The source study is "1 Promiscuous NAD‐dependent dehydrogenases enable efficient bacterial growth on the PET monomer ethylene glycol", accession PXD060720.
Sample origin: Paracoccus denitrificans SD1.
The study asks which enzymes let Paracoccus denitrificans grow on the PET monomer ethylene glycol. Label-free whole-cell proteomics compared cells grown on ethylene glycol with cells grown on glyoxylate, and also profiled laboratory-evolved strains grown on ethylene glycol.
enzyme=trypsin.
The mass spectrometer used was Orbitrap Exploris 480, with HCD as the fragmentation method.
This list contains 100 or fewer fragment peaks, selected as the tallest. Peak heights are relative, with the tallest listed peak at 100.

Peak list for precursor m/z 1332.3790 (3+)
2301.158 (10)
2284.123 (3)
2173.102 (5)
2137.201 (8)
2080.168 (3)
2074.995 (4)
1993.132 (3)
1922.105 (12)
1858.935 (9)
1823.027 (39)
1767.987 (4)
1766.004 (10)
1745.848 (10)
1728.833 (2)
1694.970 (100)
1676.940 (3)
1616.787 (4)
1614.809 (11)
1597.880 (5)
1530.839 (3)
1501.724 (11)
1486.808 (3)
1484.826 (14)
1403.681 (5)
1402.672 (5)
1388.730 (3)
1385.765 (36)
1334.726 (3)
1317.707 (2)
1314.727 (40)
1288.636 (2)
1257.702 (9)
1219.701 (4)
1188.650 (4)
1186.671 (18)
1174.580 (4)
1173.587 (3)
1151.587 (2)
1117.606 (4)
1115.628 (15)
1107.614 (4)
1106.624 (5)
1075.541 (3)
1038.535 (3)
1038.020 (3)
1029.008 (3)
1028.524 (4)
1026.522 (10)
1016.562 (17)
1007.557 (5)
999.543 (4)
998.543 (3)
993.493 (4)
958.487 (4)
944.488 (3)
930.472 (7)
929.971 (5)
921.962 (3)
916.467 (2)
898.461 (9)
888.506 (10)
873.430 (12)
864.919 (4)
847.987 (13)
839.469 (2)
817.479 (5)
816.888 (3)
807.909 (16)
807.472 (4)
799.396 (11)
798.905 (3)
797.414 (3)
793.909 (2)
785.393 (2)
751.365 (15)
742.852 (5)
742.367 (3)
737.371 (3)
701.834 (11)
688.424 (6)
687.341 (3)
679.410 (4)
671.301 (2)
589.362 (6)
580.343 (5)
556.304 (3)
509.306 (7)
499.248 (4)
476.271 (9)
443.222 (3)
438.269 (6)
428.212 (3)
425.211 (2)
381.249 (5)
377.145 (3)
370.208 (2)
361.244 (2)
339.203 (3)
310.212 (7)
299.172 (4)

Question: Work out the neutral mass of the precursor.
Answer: The expression (m/z − 1.00728) × 3 evaluates to 3994.115 Da.

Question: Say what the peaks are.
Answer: y3 = 361.244, y4 = 476.271, y5 = 589.362, y6 = 688.424, y8 = 888.506, y9 = 1016.562, y10 = 1115.628, y11 = 1186.671, y12 = 1257.702, y13 = 1314.727, y14 = 1385.765, y15 = 1484.826, y17 = 1694.970, y17(2+) = 847.987, y18 = 1766.004, y19 = 1823.027, y20 = 1922.105, y21 = 1993.132, y22 = 2080.168, y23 = 2137.201, b3 = 299.172, b4 = 428.212, b5 = 499.248, b7 = 671.301, b8 = 799.396, b9 = 898.461, b10 = 1026.522, b11 = 1173.587, b13 = 1402.672, b13(2+) = 701.834, b14 = 1501.724, b14(2+) = 751.365, b15 = 1614.809, b15(2+) = 807.909, b16 = 1745.848, b16(2+) = 873.430, b17 = 1858.935, b17(2+) = 929.971, b18(2+) = 958.487, b21 = 2173.102, b23 = 2301.158, y9-H2O = 998.543, y9-NH3 = 999.543, y17-H2O = 1676.940, y17-NH3(2+) = 839.469, b14-H2O(2+) = 742.367, b14-NH3(2+) = 742.852, b15-H2O(2+) = 798.905, b16-NH3 = 1728.833, b16-NH3(2+) = 864.919, b19-NH3(2+) = 993.493, b20-H2O(2+) = 1028.524, b20-NH3(2+) = 1029.008, b23-NH3 = 2284.123, internal-PLV = 310.212, internal-GAPL = 339.203, internal-AAVQ = 370.208, internal-FND = 377.145, internal-APLV = 381.249, internal-PLVAG = 438.269, internal-PLVAGA = 509.306, b17(2+) isotope = 930.472, b13 isotope = 1403.681

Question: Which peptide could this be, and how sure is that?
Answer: LNAEAGDKVQFNDVLMIGSAVGAPLVAGAAVQAEVIDTIK, secure, 99%